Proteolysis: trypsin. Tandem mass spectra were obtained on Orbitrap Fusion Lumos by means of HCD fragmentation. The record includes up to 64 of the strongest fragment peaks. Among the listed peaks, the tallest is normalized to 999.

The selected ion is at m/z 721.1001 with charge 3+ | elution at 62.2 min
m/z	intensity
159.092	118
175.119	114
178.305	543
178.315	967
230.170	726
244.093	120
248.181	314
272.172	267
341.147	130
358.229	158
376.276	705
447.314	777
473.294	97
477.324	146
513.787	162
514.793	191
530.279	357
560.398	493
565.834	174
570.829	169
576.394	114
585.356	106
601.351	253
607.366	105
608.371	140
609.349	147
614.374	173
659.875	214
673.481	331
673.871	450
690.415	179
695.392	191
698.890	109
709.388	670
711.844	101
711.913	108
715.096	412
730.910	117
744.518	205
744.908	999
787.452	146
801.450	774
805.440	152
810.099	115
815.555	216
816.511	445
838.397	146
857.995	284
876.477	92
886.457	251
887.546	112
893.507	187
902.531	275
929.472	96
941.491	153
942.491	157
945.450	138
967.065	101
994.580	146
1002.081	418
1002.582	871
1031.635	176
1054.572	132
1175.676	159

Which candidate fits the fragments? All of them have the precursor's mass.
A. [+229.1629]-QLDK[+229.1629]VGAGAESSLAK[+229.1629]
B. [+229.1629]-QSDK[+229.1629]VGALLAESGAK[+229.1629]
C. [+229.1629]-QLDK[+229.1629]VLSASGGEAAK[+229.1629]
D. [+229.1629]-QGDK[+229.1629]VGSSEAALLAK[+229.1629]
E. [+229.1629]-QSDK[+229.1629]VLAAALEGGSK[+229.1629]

D, namely [+229.1629]-QGDK[+229.1629]VGSSEAALLAK[+229.1629]. Matched b and y ions stand at 9 for A, 6 for B, 6 for C, 20 for D and 4 for E.

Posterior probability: 0.99
Interpreted peaks:
y(1) 376.276
y(2) 447.314
y(3) 560.398
y(4) 673.481
y(5) 744.518
y(6) 815.555
y(8) 1031.635
y(10) 1175.676
y(12)++ 816.511
y(14)++ 902.531
b(1) 358.229
b(3) 530.279
b(7)++ 565.834
b(8)++ 609.349
b(9)++ 673.871
b(10)++ 709.388
b(11)++ 744.908
b(12)++ 801.450
b(13)++ 857.995
b(14)++ 893.507
precursor-H2O+++ 715.096
DK[+229.1629] internal 473.294
whole tag 230.170